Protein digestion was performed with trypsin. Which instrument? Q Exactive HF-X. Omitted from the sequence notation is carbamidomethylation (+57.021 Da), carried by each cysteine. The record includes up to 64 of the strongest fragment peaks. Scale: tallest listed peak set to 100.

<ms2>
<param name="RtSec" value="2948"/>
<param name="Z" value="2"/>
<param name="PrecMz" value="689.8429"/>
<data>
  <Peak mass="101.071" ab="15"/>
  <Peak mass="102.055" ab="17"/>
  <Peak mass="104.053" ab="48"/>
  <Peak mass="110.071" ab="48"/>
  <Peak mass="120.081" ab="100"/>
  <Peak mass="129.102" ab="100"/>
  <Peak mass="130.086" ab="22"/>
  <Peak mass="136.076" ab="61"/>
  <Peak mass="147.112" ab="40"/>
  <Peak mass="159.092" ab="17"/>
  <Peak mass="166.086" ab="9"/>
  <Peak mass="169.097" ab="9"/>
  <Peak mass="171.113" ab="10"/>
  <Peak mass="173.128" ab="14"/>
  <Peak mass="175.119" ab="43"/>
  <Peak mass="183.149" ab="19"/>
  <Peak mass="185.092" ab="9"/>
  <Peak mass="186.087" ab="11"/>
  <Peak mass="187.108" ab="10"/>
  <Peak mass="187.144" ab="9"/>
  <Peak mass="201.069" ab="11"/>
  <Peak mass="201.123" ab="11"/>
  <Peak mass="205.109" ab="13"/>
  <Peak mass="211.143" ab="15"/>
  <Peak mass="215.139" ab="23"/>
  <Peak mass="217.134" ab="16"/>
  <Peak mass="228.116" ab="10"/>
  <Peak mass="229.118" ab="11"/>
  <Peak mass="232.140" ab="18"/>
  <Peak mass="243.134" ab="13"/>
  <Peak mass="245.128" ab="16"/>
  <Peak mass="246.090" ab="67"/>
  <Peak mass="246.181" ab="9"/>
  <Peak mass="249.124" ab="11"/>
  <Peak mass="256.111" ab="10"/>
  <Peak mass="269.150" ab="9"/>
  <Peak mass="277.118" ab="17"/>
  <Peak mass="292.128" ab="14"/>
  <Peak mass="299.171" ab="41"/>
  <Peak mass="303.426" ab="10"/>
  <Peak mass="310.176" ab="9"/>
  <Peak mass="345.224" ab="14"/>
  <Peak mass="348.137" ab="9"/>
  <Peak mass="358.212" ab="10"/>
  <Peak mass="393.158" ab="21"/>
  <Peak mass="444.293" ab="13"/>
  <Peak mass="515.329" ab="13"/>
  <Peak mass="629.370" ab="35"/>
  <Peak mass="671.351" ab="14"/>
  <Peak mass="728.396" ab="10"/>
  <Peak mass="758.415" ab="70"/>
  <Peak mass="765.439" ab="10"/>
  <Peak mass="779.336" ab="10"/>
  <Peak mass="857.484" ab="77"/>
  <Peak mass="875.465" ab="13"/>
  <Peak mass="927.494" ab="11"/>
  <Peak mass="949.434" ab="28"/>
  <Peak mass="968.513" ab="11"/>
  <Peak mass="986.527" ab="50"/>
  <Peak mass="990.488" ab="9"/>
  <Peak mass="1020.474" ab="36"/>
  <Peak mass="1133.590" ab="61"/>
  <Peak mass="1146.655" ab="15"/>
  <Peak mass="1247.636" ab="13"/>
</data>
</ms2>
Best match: MNFEVENAVLGR
Probability: 0.99
Competing matches: none close
Formula: C59H95N17O19S; Calculated monoisotopic mass: 1377.6711 Da; Precursor error: +0.1 ppm; Bond coverage: 11 of 11; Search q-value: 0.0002
Fragment matches: y1 +R = 175.119; y2 +G = 232.140; y3 +L = 345.224; y4 +V = 444.293; y5 +A = 515.329; y6 +N = 629.370; y7 +E = 758.415; y8 +V = 857.484; y9 +E = 986.527; y10 +F = 1133.590; y11 +N = 1247.636; b2 +MN = 246.090; b3 +F = 393.158; y9-18 = 968.513; internal AV = 171.113; internal NA = 186.087; internal EV-28 = 201.123; internal EV = 229.118; internal FE-28 = 249.124; internal FE = 277.118; imm. E = 102.055; imm. M = 104.053; imm. F = 120.081